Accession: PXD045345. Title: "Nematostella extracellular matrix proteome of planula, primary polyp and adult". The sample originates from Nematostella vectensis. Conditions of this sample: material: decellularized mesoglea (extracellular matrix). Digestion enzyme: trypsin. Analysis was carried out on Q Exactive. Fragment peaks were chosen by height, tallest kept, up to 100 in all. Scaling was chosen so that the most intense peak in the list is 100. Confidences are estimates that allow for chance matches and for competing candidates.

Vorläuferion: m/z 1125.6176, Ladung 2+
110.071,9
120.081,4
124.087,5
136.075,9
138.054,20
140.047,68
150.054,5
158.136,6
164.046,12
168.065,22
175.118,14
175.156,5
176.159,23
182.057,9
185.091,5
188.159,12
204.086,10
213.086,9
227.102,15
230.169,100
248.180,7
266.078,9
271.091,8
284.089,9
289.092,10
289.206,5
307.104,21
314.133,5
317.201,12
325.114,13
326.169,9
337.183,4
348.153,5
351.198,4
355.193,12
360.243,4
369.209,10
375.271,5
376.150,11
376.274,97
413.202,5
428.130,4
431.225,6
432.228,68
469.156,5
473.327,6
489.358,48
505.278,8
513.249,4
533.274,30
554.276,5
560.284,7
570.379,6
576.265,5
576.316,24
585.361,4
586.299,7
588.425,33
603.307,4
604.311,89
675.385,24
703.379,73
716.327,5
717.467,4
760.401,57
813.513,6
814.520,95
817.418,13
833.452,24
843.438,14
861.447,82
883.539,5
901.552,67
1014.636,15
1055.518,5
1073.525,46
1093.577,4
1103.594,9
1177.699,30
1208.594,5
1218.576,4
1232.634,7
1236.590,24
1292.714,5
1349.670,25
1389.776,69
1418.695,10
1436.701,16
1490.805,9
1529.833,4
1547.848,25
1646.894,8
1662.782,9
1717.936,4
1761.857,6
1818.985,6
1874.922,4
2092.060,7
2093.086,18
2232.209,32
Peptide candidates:
1) [+229.1629]-SDTAVGTPDYISPEVLK[+229.1629], probability 0.99
Formula: C95[13C]8H166N20[15N]2O33
Monoisotopic mass: 2249.2197 Da
Protein: non-specific serine/threonine protein kinase (NEMVEDRAFT_v1g10896, A7SW88)
Location: 222-238
Organism: Nematostella vectensis
Measured neutral mass: 2249.221 Da
Order taken from the database: none
Identified fragments: 230.169 -> intact tag, 376.274 -> y(1), 814.520 -> y(5), 604.311 -> b(4), 861.447 -> b(7), 703.379 -> b(5), 1389.776 -> y(10), 432.228 -> b(2), 901.552 -> y(6), 760.401 -> b(6), 489.358 -> y(2), 1073.525 -> b(9), 588.425 -> y(3), 533.274 -> b(3), 1177.699 -> y(8), 1547.848 -> y(12), 1349.670 -> b(11), 675.385 -> a(5), 833.452 -> a(7), 1236.590 -> b(10), 576.316 -> a(4), 1436.701 -> b(12), 227.102 -> int. PE, 1014.636 -> y(7), 843.438 -> b(7)-H2O, 317.201 -> b(1), 355.193 -> int. VGTP, 376.150 -> int. PDY, 1418.695 -> b(12)-H2O, 136.075 -> Imm-Y, 213.086 -> int. PD, 326.169 -> int. PEV, 505.278 -> a(3), 586.299 -> b(4)-H2O, 1761.857 -> b(15), 1818.985 -> y(15), 1292.714 -> y(9), 576.265 -> int. PDYIS, 289.206 -> a(1), 1055.518 -> b(9)-H2O, 883.539 -> y(6)-H2O, 314.133 -> int. TPD, 1208.594 -> a(10), 413.202 -> int. SPEV, 185.091 -> int. SP, 1218.576 -> b(10)-H2O, 1529.833 -> y(12)-H2O, 717.467 -> y(4), 1717.936 -> y(14)